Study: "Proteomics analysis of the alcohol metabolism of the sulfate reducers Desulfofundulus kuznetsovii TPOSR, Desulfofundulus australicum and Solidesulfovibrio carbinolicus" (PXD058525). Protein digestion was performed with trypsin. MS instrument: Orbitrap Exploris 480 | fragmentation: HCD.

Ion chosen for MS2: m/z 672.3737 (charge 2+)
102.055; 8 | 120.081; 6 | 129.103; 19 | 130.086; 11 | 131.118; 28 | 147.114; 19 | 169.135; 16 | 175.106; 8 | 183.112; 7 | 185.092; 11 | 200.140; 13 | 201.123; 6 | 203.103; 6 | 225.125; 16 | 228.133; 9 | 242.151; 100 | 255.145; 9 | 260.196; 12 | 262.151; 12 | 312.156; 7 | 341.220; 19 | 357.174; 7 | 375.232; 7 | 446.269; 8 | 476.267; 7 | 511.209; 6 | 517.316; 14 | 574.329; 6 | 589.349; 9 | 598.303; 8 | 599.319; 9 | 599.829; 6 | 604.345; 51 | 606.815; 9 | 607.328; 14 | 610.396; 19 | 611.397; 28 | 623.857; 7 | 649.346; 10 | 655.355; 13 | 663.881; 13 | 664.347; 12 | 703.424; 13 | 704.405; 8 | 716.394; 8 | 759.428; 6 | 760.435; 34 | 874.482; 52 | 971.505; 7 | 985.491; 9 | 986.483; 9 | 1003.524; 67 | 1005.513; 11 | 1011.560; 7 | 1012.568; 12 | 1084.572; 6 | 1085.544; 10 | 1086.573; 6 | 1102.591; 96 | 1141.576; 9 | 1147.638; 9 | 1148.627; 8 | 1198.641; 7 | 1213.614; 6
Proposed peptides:
* IQVENGVSAAISR, 99%
Monoisotopic mass: 1342.7205 Da
Share of listed intensity explained: 56%
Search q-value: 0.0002
Source protein: biotin carboxylase (C3Y92_14710, A0A4P6HSN2)
Position in protein: 318-330
Neutral mass: 1342.733 Da
Ion assignments:
m/z 242.15: b2
m/z 1102.59: y11
m/z 1003.52: y10
m/z 874.48: y9
m/z 604.35: y6
m/z 760.44: y8
m/z 341.22: b3
m/z 225.13: b2-NH3
m/z 517.32: y5
m/z 200.14: int QV-CO
m/z 703.42: y7
m/z 262.15: y2
m/z 986.48: y10-NH3
m/z 606.82: y12-H2O 2+
m/z 228.13: int QV
m/z 102.06: imm(E)
m/z 446.27: y4
m/z 375.23: y3
m/z 183.11: int IS-H2O
m/z 1213.61: y12-NH3
m/z 201.12: int IS
m/z 1084.57: y11-H2O